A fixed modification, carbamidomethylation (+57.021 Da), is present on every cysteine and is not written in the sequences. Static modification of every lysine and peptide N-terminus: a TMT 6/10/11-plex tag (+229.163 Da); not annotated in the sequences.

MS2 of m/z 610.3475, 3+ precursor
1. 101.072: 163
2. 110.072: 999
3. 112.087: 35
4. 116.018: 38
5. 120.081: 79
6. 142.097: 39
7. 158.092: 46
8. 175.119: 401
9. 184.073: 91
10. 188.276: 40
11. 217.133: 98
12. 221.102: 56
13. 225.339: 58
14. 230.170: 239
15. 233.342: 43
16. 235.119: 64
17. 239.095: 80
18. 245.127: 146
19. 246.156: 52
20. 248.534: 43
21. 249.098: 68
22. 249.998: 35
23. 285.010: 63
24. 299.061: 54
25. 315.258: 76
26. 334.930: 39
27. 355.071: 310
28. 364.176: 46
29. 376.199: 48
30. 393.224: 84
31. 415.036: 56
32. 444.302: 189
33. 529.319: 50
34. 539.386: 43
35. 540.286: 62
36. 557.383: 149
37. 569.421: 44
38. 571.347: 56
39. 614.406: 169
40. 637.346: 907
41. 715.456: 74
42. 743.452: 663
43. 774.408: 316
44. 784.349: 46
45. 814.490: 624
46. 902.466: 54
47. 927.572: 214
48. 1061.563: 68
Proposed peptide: LTLGEALQHPFFAR (almost certain)
Modified residues: only the fixed ones; Monoisotopic mass: 1828.0198 Da; Matched intensity: 79%; Bonds covered: 11 of 13; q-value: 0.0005; From protein: Dual specificity protein kinase CLK2 (CLK2, P49760); Protein's organism: Homo sapiens; Stretches of unproven order: L1-T2, P10-F11
What each peak is: [(175.12, "y1"), (246.16, "y2"), (393.22, "y3"), (637.35, "y5"), (774.41, "y6"), (902.47, "y7"), (444.30, "b2"), (557.38, "b3"), (614.41, "b4"), (743.45, "b5"), (814.49, "b6"), (927.57, "b7"), (158.09, "y1-NH3"), (376.20, "y3-NH3"), (315.26, "a1"), (715.46, "a5"), (217.13, "internal PF-CO"), (235.12, "internal HP"), (245.13, "internal PF"), (101.07, "Imm-Q"), (110.07, "Imm-H"), (112.09, "Imm-R-NH3"), (120.08, "Imm-F"), (230.17, "cleaved tag")]

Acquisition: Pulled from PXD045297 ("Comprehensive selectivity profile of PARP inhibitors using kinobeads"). The sample derives from Homo sapiens. Lysate mix (HEK293, K-562, placenta, HepG2) incubated with kinobeads and inhibitor dose series (30 uM start, 5-fold dilution); TMT labelled, no offline fractionation, Orbitrap LC-MS/MS. Recorded for this sample: material: lysate mix of HEK293, K-562, HepG2 cells and placenta; method: kinobeads pull-down, TMT labelled. Peptides were generated by digestion with trypsin.